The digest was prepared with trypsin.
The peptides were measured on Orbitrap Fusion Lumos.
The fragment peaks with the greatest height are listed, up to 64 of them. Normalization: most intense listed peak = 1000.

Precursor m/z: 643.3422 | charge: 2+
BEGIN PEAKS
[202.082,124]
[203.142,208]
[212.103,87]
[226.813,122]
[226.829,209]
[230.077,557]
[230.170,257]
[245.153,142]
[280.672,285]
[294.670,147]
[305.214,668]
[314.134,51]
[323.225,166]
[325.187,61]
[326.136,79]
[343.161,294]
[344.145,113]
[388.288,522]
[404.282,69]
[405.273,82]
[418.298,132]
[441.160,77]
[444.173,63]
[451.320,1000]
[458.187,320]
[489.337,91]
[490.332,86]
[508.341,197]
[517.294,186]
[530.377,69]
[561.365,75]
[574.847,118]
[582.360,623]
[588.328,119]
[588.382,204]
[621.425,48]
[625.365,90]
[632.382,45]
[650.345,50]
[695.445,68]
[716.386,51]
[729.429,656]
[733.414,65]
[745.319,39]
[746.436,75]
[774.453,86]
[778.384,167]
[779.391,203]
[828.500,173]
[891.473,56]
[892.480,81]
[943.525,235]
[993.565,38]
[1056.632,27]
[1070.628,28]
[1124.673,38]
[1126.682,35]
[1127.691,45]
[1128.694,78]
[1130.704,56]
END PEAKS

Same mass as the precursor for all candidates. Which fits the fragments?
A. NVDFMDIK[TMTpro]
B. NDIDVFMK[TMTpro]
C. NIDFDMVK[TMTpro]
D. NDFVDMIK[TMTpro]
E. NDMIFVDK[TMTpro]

B
Matching the b and y ions to the spectrum gives 1 for A, 8 for B, 3 for C, 3 for D and 2 for E.

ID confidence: firm, 99%
Interpreted peaks: a2+ (202.082), b2+ (230.077), intact tag (305.214), b3-NH3+ (326.136), b3+ (343.161), int DID (344.145), b4-NH3+ (441.160), y1+ (451.320), b4+ (458.187), y2+ (582.360), y3+ (729.429), y4+ (828.500), y5+ (943.525)